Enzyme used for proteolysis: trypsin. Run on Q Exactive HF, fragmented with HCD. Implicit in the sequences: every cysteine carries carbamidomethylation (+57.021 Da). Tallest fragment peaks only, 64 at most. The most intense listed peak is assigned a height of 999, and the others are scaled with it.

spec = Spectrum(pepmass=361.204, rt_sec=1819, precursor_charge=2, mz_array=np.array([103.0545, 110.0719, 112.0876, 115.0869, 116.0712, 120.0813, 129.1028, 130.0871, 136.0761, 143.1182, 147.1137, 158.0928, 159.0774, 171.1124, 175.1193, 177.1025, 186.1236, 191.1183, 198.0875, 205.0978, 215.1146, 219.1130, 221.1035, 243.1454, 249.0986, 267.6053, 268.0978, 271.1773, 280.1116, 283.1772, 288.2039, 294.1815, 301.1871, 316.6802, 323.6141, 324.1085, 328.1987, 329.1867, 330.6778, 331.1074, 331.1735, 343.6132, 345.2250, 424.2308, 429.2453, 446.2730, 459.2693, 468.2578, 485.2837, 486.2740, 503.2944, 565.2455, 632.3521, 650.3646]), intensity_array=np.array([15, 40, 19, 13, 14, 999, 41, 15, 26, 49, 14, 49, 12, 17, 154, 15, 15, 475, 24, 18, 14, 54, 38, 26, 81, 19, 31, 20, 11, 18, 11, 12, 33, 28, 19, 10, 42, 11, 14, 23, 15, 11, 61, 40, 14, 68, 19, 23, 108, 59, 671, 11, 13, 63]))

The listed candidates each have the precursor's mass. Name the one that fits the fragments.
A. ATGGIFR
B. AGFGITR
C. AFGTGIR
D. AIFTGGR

The answer is C.

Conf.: confident
Fragment annotation: y1 +R at 175.1193, y2 +I at 288.2039, y3 +G at 345.2250, y4 +T at 446.2730, y5 +G at 503.2944, y6 +F at 650.3646, b2 +AF at 219.1130, y1-NH3 at 158.0928, y2-NH3 at 271.1773, y3-NH3 at 328.1987, y4-NH3 at 429.2453, y5-H2O at 485.2837, y5-H2O++ at 243.1454, y6-H2O at 632.3521, y6-H2O++ at 316.6802, a2 at 191.1183, internal-GI-CO at 143.1182, internal-GT at 159.0774, internal-GI at 171.1124, internal-FG-CO at 177.1025, internal-FG at 205.0978, imm. R-NH3 at 112.0876, imm. F at 120.0813